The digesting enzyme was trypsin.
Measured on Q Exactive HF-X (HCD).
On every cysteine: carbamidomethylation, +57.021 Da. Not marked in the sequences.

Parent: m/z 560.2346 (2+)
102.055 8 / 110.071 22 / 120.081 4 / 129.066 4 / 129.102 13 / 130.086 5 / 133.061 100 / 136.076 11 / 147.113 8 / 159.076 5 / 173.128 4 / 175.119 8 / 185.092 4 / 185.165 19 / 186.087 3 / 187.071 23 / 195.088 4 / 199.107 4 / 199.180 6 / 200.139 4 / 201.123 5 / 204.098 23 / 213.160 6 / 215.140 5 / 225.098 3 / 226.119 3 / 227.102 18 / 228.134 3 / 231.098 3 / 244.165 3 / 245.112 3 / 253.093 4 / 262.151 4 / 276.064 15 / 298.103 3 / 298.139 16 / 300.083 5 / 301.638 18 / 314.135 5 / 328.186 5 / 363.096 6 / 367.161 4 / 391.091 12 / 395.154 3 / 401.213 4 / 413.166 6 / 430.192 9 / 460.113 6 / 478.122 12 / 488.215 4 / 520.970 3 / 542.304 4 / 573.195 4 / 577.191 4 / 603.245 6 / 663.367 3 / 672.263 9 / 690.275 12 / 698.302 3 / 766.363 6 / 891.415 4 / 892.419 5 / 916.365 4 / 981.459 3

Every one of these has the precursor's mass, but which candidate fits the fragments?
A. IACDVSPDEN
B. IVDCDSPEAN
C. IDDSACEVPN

IVDCDSPEAN, option B.

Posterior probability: 0.99
Peak labels: 133.061 (y1), 204.098 (y2), 430.192 (y4), 213.160 (b2), 328.186 (b3), 488.215 (b4), 603.245 (b5), 690.275 (b6), 916.365 (b8), 186.087 (y2-H2O), 187.071 (y2-NH3), 413.166 (y4-NH3), 672.263 (b6-H2O), 185.165 (a2), 185.092 (SP internal), 199.107 (PE-CO internal), 227.102 (PE internal), 276.064 (DC internal), 298.139 (PEA internal), 314.135 (SPE internal), 363.096 (CDS internal), 391.091 (DCD internal), 478.122 (DCDS internal), 102.055 (E immonium)